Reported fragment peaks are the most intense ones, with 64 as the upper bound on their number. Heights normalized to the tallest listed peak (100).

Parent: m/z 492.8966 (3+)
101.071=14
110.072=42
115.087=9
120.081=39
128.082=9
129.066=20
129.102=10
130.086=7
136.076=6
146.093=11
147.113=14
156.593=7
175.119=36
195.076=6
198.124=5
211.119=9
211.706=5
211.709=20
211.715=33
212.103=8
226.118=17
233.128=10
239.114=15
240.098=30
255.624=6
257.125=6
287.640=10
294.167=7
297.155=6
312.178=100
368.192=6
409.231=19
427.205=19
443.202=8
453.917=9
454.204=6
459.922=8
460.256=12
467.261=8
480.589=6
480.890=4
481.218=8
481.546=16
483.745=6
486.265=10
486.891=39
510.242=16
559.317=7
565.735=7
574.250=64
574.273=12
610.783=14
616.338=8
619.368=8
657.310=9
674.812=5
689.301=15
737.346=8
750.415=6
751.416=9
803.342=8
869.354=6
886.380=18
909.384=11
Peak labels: 101.071: a1 | 110.072: immonium H | 120.081: immonium F | 156.593: y2^2 | 175.119: y1 | 239.114: b2-H2O | 240.098: b2-NH3 | 255.624: b4-NH3^2 | 257.125: b2 | 287.640: y4^2 | 294.167: y2-H2O | 312.178: y2 | 427.205: y3 | 443.202: b7-H2O^2 | 486.891: precursor-H2O^3 | 510.242: b4-NH3 | 574.250: b9-H2O^2 | 574.273: y4 | 610.783: y9^2 | 657.310: b5-NH3 | 674.812: y10^2 | 689.301: y5 | 803.342: y6 | 886.380: b7-NH3
What it could be:
1. QQNRFNDFDHR [99%]
Modified residues: none | Molecular formula: C62H89N23O20 | Calculated monoisotopic mass: 1475.6654 Da | Error: +1.7 ppm | Explained intensity: 58% | Cleavages seen: 8 of 10 | Protein match: SAFB-like transcription modulator (SLTM, Q9NWH9) | Residues: 764-774 | Precursor neutral mass: 1475.668 Da | Stretches of unproven order: N3-F5

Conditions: The sample derives from Homo sapiens. Sample conditions: strain: U2OS; material: cells; extract: SUMO-modified peptides enriched; method: Q Exactive HF, fractionated; fraction: fraction 3. The peptides result from digestion with trypsin. Frag. method: HCD.